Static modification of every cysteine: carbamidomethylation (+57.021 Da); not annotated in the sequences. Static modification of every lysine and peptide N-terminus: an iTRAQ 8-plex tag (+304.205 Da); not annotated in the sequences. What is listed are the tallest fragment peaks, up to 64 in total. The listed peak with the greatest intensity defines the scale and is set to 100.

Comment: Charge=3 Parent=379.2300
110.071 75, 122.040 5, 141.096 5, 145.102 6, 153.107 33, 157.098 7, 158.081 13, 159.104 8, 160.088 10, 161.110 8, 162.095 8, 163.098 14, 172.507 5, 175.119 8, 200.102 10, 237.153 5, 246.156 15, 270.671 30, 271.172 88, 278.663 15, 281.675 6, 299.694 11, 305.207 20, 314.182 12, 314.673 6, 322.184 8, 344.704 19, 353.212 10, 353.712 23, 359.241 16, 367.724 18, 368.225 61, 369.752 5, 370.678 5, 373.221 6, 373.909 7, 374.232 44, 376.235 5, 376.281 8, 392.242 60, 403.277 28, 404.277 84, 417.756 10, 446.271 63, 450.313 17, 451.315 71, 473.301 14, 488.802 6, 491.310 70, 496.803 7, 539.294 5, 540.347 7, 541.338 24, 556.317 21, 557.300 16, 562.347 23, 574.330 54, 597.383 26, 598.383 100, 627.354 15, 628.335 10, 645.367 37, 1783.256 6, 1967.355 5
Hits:
1. SVAQSLAR, 99%
Mods: only the fixed ones | Chemical formula: C41[13C]7H86N15[15N]O15 | Monoisotopic mass: 1134.6664 Da | Precursor mass error: +1.6 ppm | Explained intensity: 32% | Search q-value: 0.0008 | Protein: Uncharacterized protein (PHATRDRAFT_20677, B7G0Q2) | Location: 160-167 | Protein's organism: Phaeodactylum tricornutum | Neutral mass: 1134.668 Da
Ion assignments: 175.119 is y1 | 246.156 is y2 | 359.241 is y3 | 446.271 is y4 | 574.330 is y5 | 645.367 is y6 | 392.242 is b1 | 491.310 is b2 | 562.347 is b3 | 556.317 is y5-H2O | 557.300 is y5-NH3 | 278.663 is y5-H2O^2+ | 627.354 is y6-H2O | 628.335 is y6-NH3 | 314.182 is y6-H2O^2+ | 314.673 is y6-NH3^2+ | 473.301 is b2-H2O | 373.221 is prec-H2O^3+

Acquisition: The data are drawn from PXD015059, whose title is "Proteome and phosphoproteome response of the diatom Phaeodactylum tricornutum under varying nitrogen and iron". The sample originates from Phaeodactylum tricornutum. Sample details: material: cells. Proteins were cut into peptides with trypsin. The measurements were made on LTQ Orbitrap Velos.